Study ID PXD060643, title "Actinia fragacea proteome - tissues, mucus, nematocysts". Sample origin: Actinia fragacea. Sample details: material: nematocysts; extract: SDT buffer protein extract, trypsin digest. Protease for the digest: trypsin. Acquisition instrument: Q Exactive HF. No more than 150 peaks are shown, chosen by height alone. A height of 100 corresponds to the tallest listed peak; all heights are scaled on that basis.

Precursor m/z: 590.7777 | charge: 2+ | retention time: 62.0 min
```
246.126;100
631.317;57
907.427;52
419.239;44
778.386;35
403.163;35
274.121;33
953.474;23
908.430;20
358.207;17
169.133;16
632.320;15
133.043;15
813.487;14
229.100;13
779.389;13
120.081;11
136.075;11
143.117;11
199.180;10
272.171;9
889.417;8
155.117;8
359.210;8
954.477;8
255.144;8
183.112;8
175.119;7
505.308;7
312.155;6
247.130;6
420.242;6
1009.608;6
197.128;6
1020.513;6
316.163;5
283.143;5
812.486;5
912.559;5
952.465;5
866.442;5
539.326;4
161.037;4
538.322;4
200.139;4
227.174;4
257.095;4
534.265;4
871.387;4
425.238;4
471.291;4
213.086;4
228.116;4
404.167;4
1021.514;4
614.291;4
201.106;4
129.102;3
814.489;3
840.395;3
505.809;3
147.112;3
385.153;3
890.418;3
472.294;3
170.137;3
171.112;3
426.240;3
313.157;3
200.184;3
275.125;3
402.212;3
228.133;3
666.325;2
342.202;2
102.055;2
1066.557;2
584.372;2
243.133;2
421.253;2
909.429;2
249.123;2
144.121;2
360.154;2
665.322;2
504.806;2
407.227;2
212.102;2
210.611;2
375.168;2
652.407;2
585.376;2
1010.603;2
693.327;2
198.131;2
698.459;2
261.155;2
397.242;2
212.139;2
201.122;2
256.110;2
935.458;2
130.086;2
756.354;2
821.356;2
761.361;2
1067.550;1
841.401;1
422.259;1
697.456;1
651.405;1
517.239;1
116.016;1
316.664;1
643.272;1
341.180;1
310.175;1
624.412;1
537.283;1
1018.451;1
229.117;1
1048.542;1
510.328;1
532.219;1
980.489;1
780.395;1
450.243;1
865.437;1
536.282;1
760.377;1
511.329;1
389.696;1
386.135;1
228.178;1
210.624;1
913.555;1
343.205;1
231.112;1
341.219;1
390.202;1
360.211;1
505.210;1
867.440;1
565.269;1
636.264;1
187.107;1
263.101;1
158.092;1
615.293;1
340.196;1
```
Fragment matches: -
Proposed sequence: no confident match
Measured neutral mass: 1179.541 Da